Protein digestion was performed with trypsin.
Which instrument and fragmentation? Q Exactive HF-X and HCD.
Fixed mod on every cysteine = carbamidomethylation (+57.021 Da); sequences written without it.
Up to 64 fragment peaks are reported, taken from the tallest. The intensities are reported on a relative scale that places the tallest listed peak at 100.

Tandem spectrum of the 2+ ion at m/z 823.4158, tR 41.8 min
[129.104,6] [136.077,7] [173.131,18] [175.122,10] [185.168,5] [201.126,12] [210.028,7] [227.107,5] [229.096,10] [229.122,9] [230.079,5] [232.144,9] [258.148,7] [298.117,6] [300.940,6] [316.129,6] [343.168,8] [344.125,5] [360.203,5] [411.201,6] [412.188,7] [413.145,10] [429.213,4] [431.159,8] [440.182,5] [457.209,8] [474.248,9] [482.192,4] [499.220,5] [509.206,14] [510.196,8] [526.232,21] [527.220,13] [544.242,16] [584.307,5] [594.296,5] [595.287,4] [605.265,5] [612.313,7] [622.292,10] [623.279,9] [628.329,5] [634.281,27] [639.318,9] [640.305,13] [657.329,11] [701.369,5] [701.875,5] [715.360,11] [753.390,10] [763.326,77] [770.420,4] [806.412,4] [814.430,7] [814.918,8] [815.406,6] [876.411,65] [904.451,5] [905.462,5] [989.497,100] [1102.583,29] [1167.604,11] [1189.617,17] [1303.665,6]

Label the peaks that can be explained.
989.497 -> y8, 763.326 -> y6, 876.411 -> y7, 1102.583 -> y9, 634.281 -> y5, 526.232 -> b5-18, 1189.617 -> y10, 544.242 -> b5, 527.220 -> b5-17, 640.305 -> b6-17, 201.126 -> a2, 657.329 -> b6, 175.122 -> y1, 229.096 -> int. NN, 753.390 -> b7-17, 474.248 -> y4, 229.122 -> b2, 639.318 -> b6-18, 232.144 -> y2, 457.209 -> b4, 431.159 -> int. DNNS, 343.168 -> b3, 298.117 -> int. NNS-18, 1303.665 -> y11, 316.129 -> int. NNS, 344.125 -> int. DNN, 360.203 -> y3, 230.079 -> int. DN, 440.182 -> b4-17, 429.213 -> a4, 770.420 -> b7

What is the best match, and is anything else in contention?
IDNNSILIECNQGR
Conf.: 99%
Alternative assignments: none

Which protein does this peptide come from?
Glycosyl transferase family 1 domain-containing protein (CNY62_04685, A0A1D2LXV5, Brochothrix thermosphacta), residues 29 to 42.

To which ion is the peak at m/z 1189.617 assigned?
The ion y10 gives the peak at m/z 1189.617; it corresponds to the last 10 residues (SILIECNQGR), charge 1+.

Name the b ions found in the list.
b2, b3, b4, b5, b6 and b7.

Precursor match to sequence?
The error is +17.1 ppm relative to the theoretical m/z of 823.4018.